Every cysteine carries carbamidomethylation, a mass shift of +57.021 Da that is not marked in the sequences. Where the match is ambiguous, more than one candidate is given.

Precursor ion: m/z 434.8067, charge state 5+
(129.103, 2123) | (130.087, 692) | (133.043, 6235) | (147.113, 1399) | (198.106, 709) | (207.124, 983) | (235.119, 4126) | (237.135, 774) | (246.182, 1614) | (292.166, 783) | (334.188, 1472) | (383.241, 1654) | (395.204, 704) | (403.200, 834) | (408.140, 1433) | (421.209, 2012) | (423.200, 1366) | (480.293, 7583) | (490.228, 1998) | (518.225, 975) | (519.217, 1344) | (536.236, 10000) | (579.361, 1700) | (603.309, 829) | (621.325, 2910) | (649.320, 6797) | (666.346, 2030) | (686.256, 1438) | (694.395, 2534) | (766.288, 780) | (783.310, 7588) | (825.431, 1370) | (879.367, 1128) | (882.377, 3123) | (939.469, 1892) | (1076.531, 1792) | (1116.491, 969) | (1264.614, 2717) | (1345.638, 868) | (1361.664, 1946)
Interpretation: KYEDICPSTHNMDVPHVK (firm)
PTMs: only the fixed ones
Error: -0.5 ppm
Matched intensity: 75%
Cleavages seen: 15 of 17
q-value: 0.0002
From protein: Eukaryotic translation initiation factor 5A (eIF-5A, P62925)
Observed mass: 2168.997 Da
What each peak is: y1-18 at 129.10, y1-17 at 130.09, imm. C(cam) at 133.04, y1 at 147.11, int(PH-28) at 207.12, int(PH) at 235.12, int(HV) at 237.14, y2 at 246.18, b2 at 292.17, int(VPH) at 334.19, y3 at 383.24, b3-18 at 403.20, int(YED) at 408.14, b3 at 421.21, int(PSTH) at 423.20, y4 at 480.29, b4-18 at 518.23, b4 at 536.24, y5 at 579.36, a5 at 621.33, b5 at 649.32, y6 at 694.40, y7 at 825.43, y8 at 939.47, y9 at 1076.53, y11 at 1264.61, y12 at 1361.66

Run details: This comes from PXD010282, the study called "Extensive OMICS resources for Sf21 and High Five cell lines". Species in the dataset: Spodoptera frugiperda and Trichoplusia ni. Proteolysis: trypsin. Where isotope peaks gave a fragment's charge, it was converted to its singly charged m/z.